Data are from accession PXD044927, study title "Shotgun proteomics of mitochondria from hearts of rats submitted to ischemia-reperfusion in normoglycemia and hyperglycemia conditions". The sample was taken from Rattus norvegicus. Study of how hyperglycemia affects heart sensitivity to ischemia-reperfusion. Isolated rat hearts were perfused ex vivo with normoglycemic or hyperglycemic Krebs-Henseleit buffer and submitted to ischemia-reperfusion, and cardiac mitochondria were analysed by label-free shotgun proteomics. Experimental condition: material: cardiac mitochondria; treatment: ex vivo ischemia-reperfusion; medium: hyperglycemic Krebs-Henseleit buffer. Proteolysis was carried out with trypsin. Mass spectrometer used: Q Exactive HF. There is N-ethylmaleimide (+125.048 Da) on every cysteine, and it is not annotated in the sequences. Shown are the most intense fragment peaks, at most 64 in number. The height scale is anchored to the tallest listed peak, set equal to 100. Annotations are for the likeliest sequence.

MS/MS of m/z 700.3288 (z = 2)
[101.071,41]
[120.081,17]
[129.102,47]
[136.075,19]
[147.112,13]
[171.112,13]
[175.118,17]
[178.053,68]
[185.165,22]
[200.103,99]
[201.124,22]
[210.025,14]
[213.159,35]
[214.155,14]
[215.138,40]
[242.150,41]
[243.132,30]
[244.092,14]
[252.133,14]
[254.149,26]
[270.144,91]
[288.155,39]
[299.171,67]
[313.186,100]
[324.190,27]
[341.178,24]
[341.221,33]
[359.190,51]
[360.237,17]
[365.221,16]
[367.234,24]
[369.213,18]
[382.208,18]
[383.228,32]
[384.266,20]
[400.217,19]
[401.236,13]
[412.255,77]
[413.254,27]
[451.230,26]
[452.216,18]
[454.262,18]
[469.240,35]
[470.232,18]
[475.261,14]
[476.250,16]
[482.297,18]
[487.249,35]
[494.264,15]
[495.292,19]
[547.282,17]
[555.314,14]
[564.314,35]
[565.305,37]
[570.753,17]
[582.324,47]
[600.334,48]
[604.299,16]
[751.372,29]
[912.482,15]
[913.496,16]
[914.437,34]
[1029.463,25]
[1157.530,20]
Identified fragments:
mz,ion
129.102,y1-H2O
101.071,immonium Q
215.138,a2
914.437,y7
243.132,b2
751.372,y6
1029.463,y8
1157.530,y9
136.075,immonium Y
570.753,y9-NH3++
360.237,y3
120.081,immonium F
604.299,y5
475.261,y4
147.112,y1
Leading candidate: IEQDYFEDRGK
Est. probability: 0.99
Alternatives: none in contention
Modified residues: none | Monoisotopic mass: 1398.6416 Da | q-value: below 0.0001 | Organism: Rattus norvegicus | Precursor neutral mass: 1398.643 Da